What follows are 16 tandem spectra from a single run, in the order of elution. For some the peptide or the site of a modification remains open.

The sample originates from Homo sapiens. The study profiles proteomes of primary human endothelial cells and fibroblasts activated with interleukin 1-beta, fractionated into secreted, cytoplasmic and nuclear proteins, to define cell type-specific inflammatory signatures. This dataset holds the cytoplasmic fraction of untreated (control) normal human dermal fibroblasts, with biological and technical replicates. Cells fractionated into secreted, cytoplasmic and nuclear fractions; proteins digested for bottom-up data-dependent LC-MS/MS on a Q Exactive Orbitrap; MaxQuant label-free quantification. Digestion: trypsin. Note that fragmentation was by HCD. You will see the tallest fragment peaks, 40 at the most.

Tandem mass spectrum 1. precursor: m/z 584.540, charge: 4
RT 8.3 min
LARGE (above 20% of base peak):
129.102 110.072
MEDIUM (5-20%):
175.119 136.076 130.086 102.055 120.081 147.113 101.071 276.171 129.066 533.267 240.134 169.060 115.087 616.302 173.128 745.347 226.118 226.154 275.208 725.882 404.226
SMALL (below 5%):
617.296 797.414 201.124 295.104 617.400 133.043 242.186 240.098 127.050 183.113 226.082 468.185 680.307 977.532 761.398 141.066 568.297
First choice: EGGNQQQAASEKESC(cam)ITQLKK isolated at M+1, fairly confident
Chemical formula: C94H160N30O37S; Intensity explained: 50%; Cleavages seen: 5 of 20
Fragment matches: 101.071 is imm. Q, 102.055 is a1, 129.102 is y1-H2O, 130.086 is y1-NH3, 133.043 is imm. C(cam), 147.113 is y1, 169.060 is b2-H2O, 226.082 is b3-H2O, 275.208 is y2, 468.185 is b5-H2O, 617.400 is y5, 725.882 is y12++, 761.398 is y13++

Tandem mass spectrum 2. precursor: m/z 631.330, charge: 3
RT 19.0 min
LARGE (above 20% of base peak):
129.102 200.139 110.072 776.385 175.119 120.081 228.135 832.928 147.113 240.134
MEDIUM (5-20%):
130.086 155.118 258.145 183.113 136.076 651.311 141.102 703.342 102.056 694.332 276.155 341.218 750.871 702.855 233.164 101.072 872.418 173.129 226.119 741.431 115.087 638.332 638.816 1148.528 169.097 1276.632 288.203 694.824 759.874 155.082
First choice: NLLFEKEREAEEKEK, fairly confident
Chemical formula: C82H134N22O29; Intensity explained: 59%; Cleavages seen: 6 of 14
Fragment matches: 102.056 is imm. E, 120.081 is imm. F, 129.102 is y1-H2O, 130.086 is y1-NH3, 147.113 is y1, 200.139 is a2, 228.135 is b2, 258.145 is y2-H2O, 276.155 is y2, 341.218 is b3, 638.332 is y10++, 694.332 is y11-NH3++, 702.855 is y11++, 776.385 is y12++, 832.928 is y13++

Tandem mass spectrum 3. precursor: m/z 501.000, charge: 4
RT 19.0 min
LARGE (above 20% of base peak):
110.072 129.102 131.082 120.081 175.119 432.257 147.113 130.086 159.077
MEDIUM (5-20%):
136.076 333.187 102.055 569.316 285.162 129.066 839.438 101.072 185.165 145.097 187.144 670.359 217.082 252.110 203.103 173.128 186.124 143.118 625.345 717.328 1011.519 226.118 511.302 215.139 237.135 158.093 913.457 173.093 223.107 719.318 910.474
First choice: SATN(deam)GKSETITADVNHNLK, fairly confident
Chemical formula: C82H137N25O33; Intensity explained: 52%; Cleavages seen: 7 of 18
Fragment matches: 102.055 is imm. E, 110.072 is imm. H, 129.102 is y1-H2O, 130.086 is y1-NH3, 131.082 is a2, 147.113 is y1, 159.077 is b2, 511.302 is y4, 625.345 is y5, 839.438 is y7, 910.474 is y8, 913.457 is y17-NH3++, 1011.519 is y9

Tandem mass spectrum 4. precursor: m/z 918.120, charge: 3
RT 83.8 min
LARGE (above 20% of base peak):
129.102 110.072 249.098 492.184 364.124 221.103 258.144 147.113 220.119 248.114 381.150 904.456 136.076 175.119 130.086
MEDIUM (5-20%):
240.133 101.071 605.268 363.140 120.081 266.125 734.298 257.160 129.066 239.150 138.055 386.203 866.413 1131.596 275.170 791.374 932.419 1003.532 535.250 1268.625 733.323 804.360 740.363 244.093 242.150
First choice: QHDQLEAQKLEYHQVIQQMEQK isolated at M+1, leaning / QHDQLEAQ(deam)KLEYHQVIQQMEQK, doubtful
The extra dalton could be deamidation or an isotope peak.
Fragment matches (first sequence): 101.071 is a1, 110.072 is imm. H, 129.102 is y1-H2O, 130.086 is y1-NH3, 136.076 is imm. Y, 147.113 is y1, 242.150 is int. QL, 244.093 is int. DQ, 248.114 is b2-H2O, 249.098 is b2-NH3, 257.160 is y2-H2O, 258.144 is y2-NH3, 266.125 is b2, 275.170 is y2, 363.140 is b3-H2O, 364.124 is b3-NH3, 381.150 is b3, 386.203 is y3-H2O, 492.184 is b4-NH3, 535.250 is y4, 605.268 is b5-NH3, 733.323 is b6-H2O, 734.298 is b6-NH3, 791.374 is y6, 804.360 is b7-H2O, 866.413 is b14-NH3++, 904.456 is y7, 932.419 is b8-H2O, 1003.532 is y8, 1131.596 is y9, 1268.625 is y10

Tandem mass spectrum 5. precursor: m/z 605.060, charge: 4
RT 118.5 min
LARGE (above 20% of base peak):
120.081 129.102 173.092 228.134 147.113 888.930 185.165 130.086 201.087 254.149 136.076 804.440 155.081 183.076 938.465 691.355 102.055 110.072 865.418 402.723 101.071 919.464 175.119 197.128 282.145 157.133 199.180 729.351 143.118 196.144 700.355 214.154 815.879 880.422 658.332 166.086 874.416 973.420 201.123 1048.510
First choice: EAVQLVNTREEVEDLC(cam)RLDK isolated at M+1, fairly confident
Chemical formula: C100H170N30O37S; Intensity explained: 47%; Cleavages seen: 8 of 19
Fragment matches: 101.071 is imm. Q, 102.055 is a1, 129.102 is y1-H2O, 130.086 is y1-NH3, 147.113 is y1, 173.092 is a2, 183.076 is b2-H2O, 201.087 is b2, 282.145 is b3-H2O, 402.723 is y6++, 691.355 is y5, 804.440 is y6, 880.422 is y14-NH3++, 888.930 is y14++, 919.464 is y7, 938.465 is y15++, 1048.510 is y8

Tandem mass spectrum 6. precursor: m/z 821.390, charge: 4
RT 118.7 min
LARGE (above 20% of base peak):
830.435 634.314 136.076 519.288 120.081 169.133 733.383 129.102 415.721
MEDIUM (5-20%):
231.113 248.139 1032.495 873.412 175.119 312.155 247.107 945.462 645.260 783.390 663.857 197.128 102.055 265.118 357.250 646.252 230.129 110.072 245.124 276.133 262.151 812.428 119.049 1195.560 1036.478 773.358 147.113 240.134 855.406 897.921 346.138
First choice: QFSANDKVYTVEKADNFEYSDPVDGSISR isolated at M+1, fairly confident
Chemical formula: C143H213N37O52; Intensity explained: 85%; Cleavages seen: 10 of 28
Fragment matches: 102.055 is imm. E, 120.081 is imm. F, 136.076 is imm. Y, 169.133 is int. PV-CO, 175.119 is y1, 197.128 is int. PV, 245.124 is y2-NH3, 247.107 is int. YT-H2O, 248.139 is a2, 262.151 is y2, 265.118 is int. YT, 276.133 is b2, 312.155 is int. DPV, 346.138 is b3-NH3, 415.721 is y8++, 519.288 is y5, 634.314 is y6, 645.260 is b6-H2O, 646.252 is b6-NH3, 733.383 is y7, 773.358 is b7-H2O, 812.428 is y8-H2O, 830.435 is y8, 873.412 is b8-NH3, 945.462 is y9, 1032.495 is y10, 1036.478 is b28+++, 1195.560 is y11

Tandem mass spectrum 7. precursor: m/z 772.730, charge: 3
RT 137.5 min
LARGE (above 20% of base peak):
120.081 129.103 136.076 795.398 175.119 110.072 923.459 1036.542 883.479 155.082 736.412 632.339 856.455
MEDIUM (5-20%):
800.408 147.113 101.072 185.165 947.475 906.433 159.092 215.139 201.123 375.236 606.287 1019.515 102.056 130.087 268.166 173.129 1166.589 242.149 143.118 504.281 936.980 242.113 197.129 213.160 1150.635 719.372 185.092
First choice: KLQQTQEYFIIQYQESLR isolated at M+1, fairly confident
Chemical formula: C105H163N27O32; Intensity explained: 55%; Cleavages seen: 10 of 17
Fragment matches: 101.072 is imm. Q, 102.056 is imm. E, 120.081 is imm. F, 136.076 is imm. Y, 173.129 is int. SL-CO, 175.119 is y1, 201.123 is int. SL, 242.149 is int. LQ, 375.236 is y3, 504.281 is y4, 632.339 is y5, 795.398 is y6, 856.455 is b7, 906.433 is y7-NH3, 923.459 is y7, 1019.515 is b8, 1036.542 is y8, 1166.589 is b9

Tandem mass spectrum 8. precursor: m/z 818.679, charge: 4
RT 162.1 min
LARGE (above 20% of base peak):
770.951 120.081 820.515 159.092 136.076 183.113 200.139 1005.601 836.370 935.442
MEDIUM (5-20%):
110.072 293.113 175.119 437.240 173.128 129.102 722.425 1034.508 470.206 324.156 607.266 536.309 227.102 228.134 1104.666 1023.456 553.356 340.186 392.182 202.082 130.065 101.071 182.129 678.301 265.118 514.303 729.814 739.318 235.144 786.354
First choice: FGRDM(ox)ETIGFAVYEVPPELVGQPAVHLKR, fairly confident
Chemical formula: C149H231N39O42S; Intensity explained: 65%; Cleavages seen: 8 of 28
Fragment matches: 101.071 is imm. Q, 110.072 is imm. H, 120.081 is imm. F, 136.076 is imm. Y, 175.119 is y1, 200.139 is y3-NH3++, 227.102 is int. PE, 265.118 is int. YE-CO, 293.113 is int. YE, 324.156 is int. PPE, 340.186 is int. PEL, 392.182 is int. VYE, 437.240 is int. PPEL, 514.303 is y14+++, 536.309 is int. PPELV, 553.356 is y4, 722.425 is y13++, 770.951 is y14++, 820.515 is y7, 1005.601 is y9, 1023.456 is b9, 1104.666 is y10

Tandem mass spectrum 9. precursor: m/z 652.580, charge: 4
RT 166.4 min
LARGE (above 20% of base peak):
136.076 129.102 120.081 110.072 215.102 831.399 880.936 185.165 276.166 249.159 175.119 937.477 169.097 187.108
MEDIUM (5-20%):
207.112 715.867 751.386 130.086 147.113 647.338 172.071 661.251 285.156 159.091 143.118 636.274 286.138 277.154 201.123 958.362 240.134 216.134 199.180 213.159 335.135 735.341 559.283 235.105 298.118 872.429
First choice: VDAYGNLLVC(cam)AHGFNFIRGPETR isolated at M+1, fairly confident
Chemical formula: C116H176N34O33S; Intensity explained: 69%; Cleavages seen: 11 of 22
Fragment matches: 110.072 is imm. H, 120.081 is imm. F, 136.076 is imm. Y, 172.071 is int. GN, 175.119 is y1, 185.165 is int. LV-CO, 187.108 is a2, 207.112 is int. AY-CO, 213.159 is int. LV, 215.102 is b2, 235.105 is int. AY, 276.166 is y2, 285.156 is int. GNL, 286.138 is b3, 335.135 is int. YGN, 559.283 is y5, 647.338 is y11++, 715.867 is y12++, 751.386 is y13++, 831.399 is y14++, 872.429 is y15-NH3++, 880.936 is y15++, 937.477 is y16++

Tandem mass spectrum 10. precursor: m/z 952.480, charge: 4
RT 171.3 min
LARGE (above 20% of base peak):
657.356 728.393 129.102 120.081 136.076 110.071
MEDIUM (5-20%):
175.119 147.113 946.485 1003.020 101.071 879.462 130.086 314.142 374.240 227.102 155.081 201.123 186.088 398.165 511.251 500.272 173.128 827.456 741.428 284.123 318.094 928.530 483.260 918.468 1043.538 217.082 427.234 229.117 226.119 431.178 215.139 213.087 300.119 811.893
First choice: GQQLVM(ox)MPNKHNVEVLGILSDDVETDTVAPGENLK, tentative / GQQLVMM(ox)PNKHNVEVLGILSDDVETDTVAPGENLK, tentative
The doubt is over which residue is modified.
Fragment matches (first sequence): 101.071 is imm. Q, 110.071 is imm. H, 129.102 is y1-H2O, 130.086 is y1-NH3, 147.113 is y1, 155.081 is int. PG, 173.128 is int. LS-CO, 186.088 is b2, 201.123 is int. LS, 217.082 is int. TD, 226.119 is int. APG, 229.117 is int. VE, 284.123 is int. PGE, 314.142 is b3, 318.094 is int. SDD, 374.240 is y3, 398.165 is int. PGEN, 427.234 is b4, 431.178 is int. LSDD, 511.251 is int. PGENL, 657.356 is y6, 728.393 is y7, 811.893 is b14++, 827.456 is y8, 946.485 is b17++, 1003.020 is b18++, 1043.538 is y10

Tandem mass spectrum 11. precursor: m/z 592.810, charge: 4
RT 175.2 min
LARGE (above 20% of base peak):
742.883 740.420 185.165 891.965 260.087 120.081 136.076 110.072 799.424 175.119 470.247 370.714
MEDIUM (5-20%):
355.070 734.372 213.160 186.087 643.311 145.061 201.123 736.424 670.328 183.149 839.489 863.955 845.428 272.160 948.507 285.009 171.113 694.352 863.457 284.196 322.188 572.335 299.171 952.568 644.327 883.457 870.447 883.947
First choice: VLSGDLGQLPTGIRDFVEHSAR isolated at M+1, fairly confident
Chemical formula: C103H167N31O33; Intensity explained: 66%; Cleavages seen: 10 of 21
Fragment matches: 110.072 is imm. H, 120.081 is imm. F, 145.061 is int. SG, 171.113 is int. LG, 175.119 is y1, 185.165 is a2, 186.087 is int. GQ, 201.123 is int. LS, 213.160 is b2, 260.087 is int. SGD, 272.160 is int. TGI, 299.171 is int. LGQ, 470.247 is y4, 694.352 is y12++, 734.372 is y13-NH3++, 742.883 is y13++, 799.424 is y14++, 845.428 is y7, 863.457 is y15++, 863.955 is y15++ 13C, 883.457 is y16-NH3++, 891.965 is y16++, 948.507 is y17++

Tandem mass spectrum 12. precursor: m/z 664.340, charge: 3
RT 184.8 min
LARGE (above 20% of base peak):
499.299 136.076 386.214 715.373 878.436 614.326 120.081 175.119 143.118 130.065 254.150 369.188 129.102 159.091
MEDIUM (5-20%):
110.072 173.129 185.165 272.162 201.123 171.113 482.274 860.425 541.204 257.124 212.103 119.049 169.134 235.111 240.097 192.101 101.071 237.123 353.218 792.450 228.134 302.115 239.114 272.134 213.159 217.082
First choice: GLTVQQWDALYTDLPNR isolated at M+1, fairly confident
Chemical formula: C89H136N24O28; Intensity explained: 76%; Cleavages seen: 8 of 16
Fragment matches: 101.071 is imm. Q, 136.076 is imm. Y, 143.118 is a2, 159.091 is imm. W, 171.113 is b2, 173.129 is int. TV-CO, 175.119 is y1, 201.123 is int. TV, 212.103 is int. PN, 217.082 is int. TD, 228.134 is int. VQ, 254.150 is b3-H2O, 257.124 is int. QQ, 272.134 is y2-NH3, 272.162 is b3, 302.115 is int. WD, 353.218 is b4-H2O, 369.188 is y3-NH3, 386.214 is y3, 482.274 is y4-NH3, 499.299 is y4, 614.326 is y5, 715.373 is y6, 860.425 is y7-H2O, 878.436 is y7

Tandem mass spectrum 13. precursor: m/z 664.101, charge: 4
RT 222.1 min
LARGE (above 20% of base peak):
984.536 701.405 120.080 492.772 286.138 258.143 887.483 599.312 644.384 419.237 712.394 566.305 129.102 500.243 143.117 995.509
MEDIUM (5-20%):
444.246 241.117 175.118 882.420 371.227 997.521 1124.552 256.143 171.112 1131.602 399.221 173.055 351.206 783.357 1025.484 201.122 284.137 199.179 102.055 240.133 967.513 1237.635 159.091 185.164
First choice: N(deam)GLLVIRDDPEGLEFPWGPKPFR, confident
Chemical formula: C124H185N31O34; Intensity explained: 76%; Cleavages seen: 11 of 22
Fragment matches: 102.055 is imm. E, 120.080 is imm. F, 143.117 is int. GL-CO, 159.091 is imm. W, 171.112 is int. GL, 173.055 is b2, 175.118 is y1, 256.143 is int. PW-CO, 258.143 is a3, 284.137 is int. PW, 286.138 is b3, 351.206 is y6++, 371.227 is a4, 399.221 is b4, 419.237 is y3, 444.246 is y7++, 492.772 is y8++, 500.243 is int. IRDD, 566.305 is y9++, 644.384 is y5, 701.405 is y6, 887.483 is y7, 967.513 is y8-NH3, 984.536 is y8, 997.521 is b9, 1131.602 is y9

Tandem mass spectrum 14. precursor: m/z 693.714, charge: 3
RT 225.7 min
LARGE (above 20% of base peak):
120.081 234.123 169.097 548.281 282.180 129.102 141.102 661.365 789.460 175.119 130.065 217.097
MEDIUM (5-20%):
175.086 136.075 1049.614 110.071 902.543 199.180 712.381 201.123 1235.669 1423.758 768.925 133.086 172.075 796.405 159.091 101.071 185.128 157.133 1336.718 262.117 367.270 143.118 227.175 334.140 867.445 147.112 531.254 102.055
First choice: NFPALLSTGEFLKLPFER, confident
Chemical formula: C99H151N23O26; Intensity explained: 75%; Cleavages seen: 11 of 17
Fragment matches: 102.055 is imm. E, 120.081 is imm. F, 141.102 is int. PA-CO, 157.133 is int. AL-CO, 169.097 is int. PA, 175.119 is y1, 185.128 is int. AL, 199.180 is int. LL-CO, 201.123 is int. LS, 227.175 is int. LL, 234.123 is a2, 262.117 is b2, 282.180 is int. PAL, 334.140 is int. GEF, 531.254 is y4-NH3, 548.281 is y4, 661.365 is y5, 712.381 is y12++, 768.925 is y13++, 789.460 is y6, 902.543 is y7, 1049.614 is y8, 1235.669 is y10, 1336.718 is y11, 1423.758 is y12

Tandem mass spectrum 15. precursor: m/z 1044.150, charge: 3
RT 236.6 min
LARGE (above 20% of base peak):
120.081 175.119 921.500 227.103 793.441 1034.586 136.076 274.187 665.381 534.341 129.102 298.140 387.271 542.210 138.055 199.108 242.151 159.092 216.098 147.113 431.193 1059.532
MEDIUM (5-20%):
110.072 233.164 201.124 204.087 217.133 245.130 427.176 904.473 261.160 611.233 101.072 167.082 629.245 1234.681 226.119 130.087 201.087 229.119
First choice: TNPFGETEDESFPEAEDSLLQQMFIVR isolated at M+1, fairly confident
Chemical formula: C137H205N33O49S; Intensity explained: 74%; Cleavages seen: 9 of 26
Fragment matches: 101.072 is imm. Q, 120.081 is imm. F, 175.119 is y1, 199.108 is int. PE-CO, 201.087 is int. EA, 201.124 is int. SL, 216.098 is b2, 217.133 is int. PF-CO, 227.103 is int. PE, 233.164 is int. FI-CO, 242.151 is int. LQ, 245.130 is int. PF, 261.160 is int. FI, 274.187 is y2, 298.140 is int. PEA, 387.271 is y3, 431.193 is int. PFGE, 534.341 is y4, 542.210 is int. PEAED, 629.245 is int. PEAEDS, 665.381 is y5, 793.441 is y6, 904.473 is y7-NH3, 921.500 is y7, 1034.586 is y8

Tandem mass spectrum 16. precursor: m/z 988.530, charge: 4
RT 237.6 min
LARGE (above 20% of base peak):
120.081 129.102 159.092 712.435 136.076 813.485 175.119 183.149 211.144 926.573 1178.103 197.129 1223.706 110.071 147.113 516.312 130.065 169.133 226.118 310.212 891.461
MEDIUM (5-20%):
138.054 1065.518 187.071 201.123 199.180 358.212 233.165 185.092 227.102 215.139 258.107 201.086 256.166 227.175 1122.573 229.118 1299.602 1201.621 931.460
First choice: PLFLEFPKDSSTWTVDHQ(deam)LLWGEALLITPVLQAGK, doubtful / PLFLEFPKDSSTWTVDHQLLWGEALLITPVLQAGK isolated at M+1, doubtful
The extra dalton could be deamidation or an isotope peak.
Fragment matches (first sequence): 110.071 is imm. H, 120.081 is imm. F, 129.102 is y1-H2O, 147.113 is y1, 159.092 is imm. W, 169.133 is int. PV-CO, 183.149 is a2, 187.071 is int. GE, 197.129 is int. PV, 199.180 is int. LL-CO, 201.086 is int. EA, 201.123 is int. TV, 211.144 is b2, 215.139 is int. IT, 227.175 is int. LL, 258.107 is int. GEA, 310.212 is int. PVL, 358.212 is b3, 516.312 is y5, 712.435 is y7, 813.485 is y8, 926.573 is y9, 1065.518 is b18++